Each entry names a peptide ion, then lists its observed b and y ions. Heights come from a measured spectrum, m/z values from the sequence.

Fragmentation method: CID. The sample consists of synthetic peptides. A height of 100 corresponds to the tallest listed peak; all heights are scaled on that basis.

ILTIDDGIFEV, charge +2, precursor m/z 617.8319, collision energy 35
227.175|6 "b2"
247.129|12 "y2"
328.223|6 "b3"
394.197|78 "y3"
441.307|12 "b4"
556.334|27 "b5"
564.303|16 "y5"
671.361|15 "b6"
679.330|16 "y6"
728.383|5 "b7"
794.357|28 "y7"
841.467|100 "b8"
907.441|9 "y8"
988.535|42 "b9"
1008.488|5 "y9"
1117.578|47 "b10"

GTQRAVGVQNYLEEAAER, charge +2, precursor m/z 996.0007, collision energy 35
287.135|1 "b3"
304.162|2 "y2"
375.199|8 "y3"
443.236|19 "b4"
446.236|45 "y4"
449.249|1 "b9++"
506.270|4 "b10++"
514.273|10 "b5"
547.759|1 "y9++"
575.278|45 "y5"
587.802|5 "b11++"
611.789|2 "y10++"
613.342|15 "b6"
644.344|4 "b12++"
661.323|6 "y11++"
670.363|10 "b7"
704.321|14 "y6"
708.865|4 "b13++"
739.368|6 "y13++"
769.432|21 "b8"
773.386|3 "b14++"
808.905|3 "b15++"
817.405|19 "y7"
844.424|11 "b16++"
852.937|10 "y15++"
897.490|18 "b9"
908.945|15 "b17++"
916.966|16 "y16++"
967.490|8 "y17++"
980.468|22 "y8"
1011.533|18 "b10"
1094.511|22 "y9"
1174.596|22 "b11"
1222.570|36 "y10"
1287.680|26 "b12"
1321.638|14 "y11"
1378.660|100 "y12"
1416.723|64 "b13"
1477.728|33 "y13"
1545.766|65 "b14"
1548.765|52 "y14"
1616.803|12 "b15"
1687.840|13 "b16"
1704.866|1 "y15"
1816.882|55 "b17"

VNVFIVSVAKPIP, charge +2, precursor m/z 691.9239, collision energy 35
214.119|2 "b2"
229.155|1 "y2"
313.187|3 "b3"
326.207|19 "y3"
454.302|51 "y4"
460.255|3 "b4"
462.300|1 "y9++"
525.340|41 "y5"
529.324|2 "b10++"
535.834|1 "y10++"
573.340|16 "b5"
577.850|31 "b11++"
624.408|10 "y6"
634.392|44 "b12++"
642.390|3 "y12++"
672.408|28 "b6"
711.440|25 "y7"
759.440|6 "b7"
810.508|18 "y8"
858.508|26 "b8"
923.592|8 "y9"
929.545|30 "b9"
1057.641|45 "b10"
1070.661|7 "y10"
1154.693|1 "b11"
1169.729|3 "y11"
1267.777|100 "b12"

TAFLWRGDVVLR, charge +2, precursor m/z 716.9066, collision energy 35
288.203|2 "y2"
320.160|9 "b3"
387.271|3 "y3"
388.216|1 "b6++"
407.748|1 "y7++"
433.245|2 "b4"
486.340|97 "y4"
500.788|3 "y8++"
523.775|1 "b9++"
557.330|3 "y9++"
573.309|1 "b10++"
601.367|4 "y5"
619.324|2 "b5"
629.851|2 "b11++"
630.864|5 "y10++"
658.388|26 "y6"
666.383|1 "y11++"
775.425|11 "b6"
814.489|2 "y7"
832.446|2 "b7"
947.473|100 "b8"
1000.569|1 "y8"
1046.542|10 "b9"
1113.653|1 "y9"
1145.610|19 "b10"
1258.694|27 "b11"
1260.721|2 "y10"

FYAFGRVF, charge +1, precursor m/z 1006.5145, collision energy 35
311.139|5 "b2"
382.176|12 "b3"
421.256|1 "y3"
478.277|3 "y4"
529.245|3 "b4"
586.266|2 "b5"
625.346|5 "y5"
696.383|7 "y6"
742.367|100 "b6"
841.436|33 "b7"
859.446|50 "y7"

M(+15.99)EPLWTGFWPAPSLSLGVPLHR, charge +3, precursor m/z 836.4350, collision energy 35
261.661|1 "y4++"
277.085|4 "b2"
311.195|1 "y5++"
312.178|2 "y2"
339.706|1 "y6++"
374.138|2 "b3"
396.248|2 "y7++"
425.262|1 "y3"
439.764|1 "y8++"
487.222|6 "b4"
496.306|2 "y9++"
522.315|20 "y4"
588.348|15 "y11++"
621.383|6 "y5"
672.393|39 "y13++"
673.301|22 "b5"
678.405|17 "y6"
765.433|26 "y14++"
774.349|15 "b6"
791.489|12 "y7"
838.967|2 "y15++"
867.478|44 "y16++"
878.521|9 "y8"
918.002|60 "y17++"
978.439|8 "b8"
991.605|3 "y9"
1011.041|37 "y18++"
1067.583|9 "y19++"
1078.637|2 "y10"
1116.110|100 "y20++"
1164.518|13 "b9"
1175.690|8 "y11"
1180.631|3 "y21++"
1246.727|3 "y12"
1261.571|5 "b10"
1332.608|4 "b11"
1343.779|5 "y13"
1429.661|3 "b12"
1516.693|1 "b13"
1529.859|1 "y14"
1629.777|1 "b14"
1716.809|1 "b15"
1886.915|1 "b17"

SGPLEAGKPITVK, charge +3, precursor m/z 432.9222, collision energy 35
145.061|7 "b2"
147.113|1 "y1"
242.114|1 "b3"
246.181|1 "y2"
279.186|5 "y5++"
343.234|1 "y6++"
347.229|1 "y3"
355.198|1 "b4"
370.701|1 "b8++"
371.745|2 "y7++"
407.263|8 "y8++"
419.227|1 "b9++"
460.313|1 "y4"
471.785|7 "y9++"
475.769|1 "b10++"
484.240|2 "b5"
528.327|16 "y10++"
555.277|1 "b6"
557.366|9 "y5"
575.827|1 "b12++"
576.853|100 "y11++"
605.364|16 "y12++"
612.299|1 "b7"
685.461|1 "y6"
740.394|1 "b8"
742.482|1 "y7"
813.519|1 "y8"
942.562|1 "y9"
950.531|1 "b10"
1051.578|1 "b11"
1055.646|1 "y10"